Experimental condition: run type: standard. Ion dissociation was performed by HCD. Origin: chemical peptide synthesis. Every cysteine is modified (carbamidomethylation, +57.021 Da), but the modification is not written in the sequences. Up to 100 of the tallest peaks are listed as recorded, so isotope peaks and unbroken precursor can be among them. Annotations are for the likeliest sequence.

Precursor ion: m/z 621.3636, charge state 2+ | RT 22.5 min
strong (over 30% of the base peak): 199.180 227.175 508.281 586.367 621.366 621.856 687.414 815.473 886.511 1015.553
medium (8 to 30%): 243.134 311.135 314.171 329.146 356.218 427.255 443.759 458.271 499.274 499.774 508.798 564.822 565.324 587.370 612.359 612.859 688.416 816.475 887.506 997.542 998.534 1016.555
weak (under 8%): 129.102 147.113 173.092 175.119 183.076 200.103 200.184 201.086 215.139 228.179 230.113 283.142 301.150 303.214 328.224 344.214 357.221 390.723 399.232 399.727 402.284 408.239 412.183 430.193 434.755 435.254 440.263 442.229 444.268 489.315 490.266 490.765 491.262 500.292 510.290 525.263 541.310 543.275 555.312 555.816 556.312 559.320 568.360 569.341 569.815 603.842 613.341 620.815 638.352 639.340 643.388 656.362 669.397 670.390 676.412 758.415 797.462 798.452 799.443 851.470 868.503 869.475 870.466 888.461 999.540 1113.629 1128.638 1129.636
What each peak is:
ion	m/z
y1 +K	147.113
y2 +R	303.214
y3 +V	402.284
y4 +S	489.315
y5 +P	586.367
y6 +T	687.414
y6++	344.214
y7 +Q	815.473
y7++	408.239
y8 +A	886.511
y8++	443.759
y9 +E	1015.553
y9++	508.281
y10 +L	1128.638
y10++	564.822
b2 +LL	227.175
b3 +E	356.218
b4 +A	427.255
b5 +Q	555.312
b6 +T	656.362
y1-H2O	129.102
y5-H2O	568.360
y5-NH3	569.341
y6-NH3	670.390
y7-H2O	797.462
y7-NH3	798.452
y7-H2O++	399.232
y7-NH3++	399.727
y8-H2O	868.503
y8-H2O++	434.755
y9-H2O	997.542
y9-NH3	998.534
y9-H2O++	499.274
y10-H2O++	555.816
b6-H2O	638.352
b6-NH3	639.340
a2	199.180
a3	328.224
prec-H2O++	612.359
prec++	621.366
int EA-CO	173.092
int EA-H2O	183.076
int AQ	200.103
int EA	201.086
int LE-CO	215.139
int QT	230.113
int LE	243.134
int AQT-H2O	283.142
int AQT	301.150
int EAQ-H2O	311.135
int LEA	314.171
int EAQ	329.146
int EAQT	430.193
int PSVR	440.263
int LEAQ	442.229
a2 M+1	200.184
b2 M+1	228.179
b3 M+1	357.221
y8-H2O++ M+1	435.254
y9-H2O++ M+1	499.774
y10-H2O++ M+1	556.312
y10++ M+1	565.324
y5 M+1	587.370
prec-H2O++ M+1	612.859
y6 M+1	688.416
y7 M+1	816.475
y9-NH3 M+1	999.540
y9 M+1	1016.555
y10 M+1	1129.636
Top candidate: LLEAQTPSVRK (confidence 0.99)
Mods: none
Monoisotopic mass: 1240.7139 Da
Error: -1.0 ppm
Order taken from the database: none